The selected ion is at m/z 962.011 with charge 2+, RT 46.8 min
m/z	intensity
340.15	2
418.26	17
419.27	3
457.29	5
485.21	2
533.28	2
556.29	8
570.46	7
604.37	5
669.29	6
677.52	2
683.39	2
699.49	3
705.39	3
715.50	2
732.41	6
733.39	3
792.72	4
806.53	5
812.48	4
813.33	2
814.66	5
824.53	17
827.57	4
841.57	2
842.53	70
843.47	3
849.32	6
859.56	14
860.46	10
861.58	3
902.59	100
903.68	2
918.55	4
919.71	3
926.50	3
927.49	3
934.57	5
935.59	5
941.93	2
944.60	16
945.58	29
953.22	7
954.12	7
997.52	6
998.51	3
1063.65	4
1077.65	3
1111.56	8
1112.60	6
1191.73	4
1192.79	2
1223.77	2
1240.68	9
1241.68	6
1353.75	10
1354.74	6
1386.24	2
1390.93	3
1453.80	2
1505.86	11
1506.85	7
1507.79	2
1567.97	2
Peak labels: [(418.26, "y4"), (419.27, "y4 isotope"), (533.28, "y5"), (556.29, "y10++"), (570.46, "b5"), (604.37, "y6"), (677.52, "y12++"), (683.39, "b6"), (732.41, "y7"), (733.39, "y7 isotope"), (812.48, "b7"), (813.33, "b7 isotope"), (842.53, "y8-H2O"), (860.46, "y8"), (861.58, "y8 isotope"), (926.50, "b8"), (953.22, "prec-H2O++"), (997.52, "y9"), (998.51, "y9 isotope"), (1063.65, "b9"), (1111.56, "y10"), (1112.60, "y10 isotope"), (1191.73, "b10"), (1192.79, "b10 isotope"), (1240.68, "y11"), (1241.68, "y11 isotope"), (1353.75, "y12"), (1354.74, "y12 isotope"), (1390.93, "b12"), (1505.86, "b13"), (1506.85, "b13 isotope")]
Putative peptide: IIIMVLENHQQADGSVR
Probability correct: 99%
Competing matches: nothing close
Modifications: none | Formula: C82H139N25O26S | Monoisotopic mass: 1922.0044 Da | Intensity explained: 47% | Protein's organism: Cutibacterium granulosum | Precursor neutral mass: 1922.007 Da | Residues whose order the peaks leave open: I1-V5, G14-R17

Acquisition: The material is from Cutibacterium granulosum DSM 20700. The peptides result from digestion with trypsin. Fragmentation: CID; instrument: Orbitrap Fusion Lumos. Expect fragment mass errors of up to 0.5 m/z.